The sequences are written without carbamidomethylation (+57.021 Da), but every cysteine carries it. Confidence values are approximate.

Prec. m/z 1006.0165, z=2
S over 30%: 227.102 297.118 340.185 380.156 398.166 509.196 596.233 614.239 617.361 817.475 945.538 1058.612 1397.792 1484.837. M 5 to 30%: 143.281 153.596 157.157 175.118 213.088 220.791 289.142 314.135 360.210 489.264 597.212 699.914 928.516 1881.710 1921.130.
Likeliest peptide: [Gln->pyro-Glu]-QGQTESPELIQSIKDQVK
Match confidence: 0.99
Molecular formula: C86H143N23O32; Calculated monoisotopic mass: 2010.0269 Da; Precursor error: -4.2 ppm; Explained intensity: 80%; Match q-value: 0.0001; Protein match: Acetate--CoA ligase (acsA, A0A0K2GF43)
Assignments: y4 489.264, y5 617.361, y7 817.475, y8 945.538, y9 1058.612, y12 1397.792, y13 1484.837, b3 297.118, b4 398.166, b6 614.239, y8-NH3 928.516, b4-H2O 380.156, b5-H2O 509.196, b6-H2O 596.233, b6-NH3 597.212, internal PE 227.102, internal ESP 314.135, internal PEL 340.185

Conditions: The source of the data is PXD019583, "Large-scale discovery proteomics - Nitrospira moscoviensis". The origin of the sample is Nitrospira moscoviensis. Sample conditions: run type: fraction series; strain: M-1; genome: NZ_CP011801.1; material: cells; medium: NOB mineral salts medium with nitrite; setting: membrane bioreactor, steady state; extract: soluble protein fraction, high pH reversed-phase fractionated; fraction: high pH fraction 4. The peptides result from digestion with trypsin. Instrument used: Q Exactive.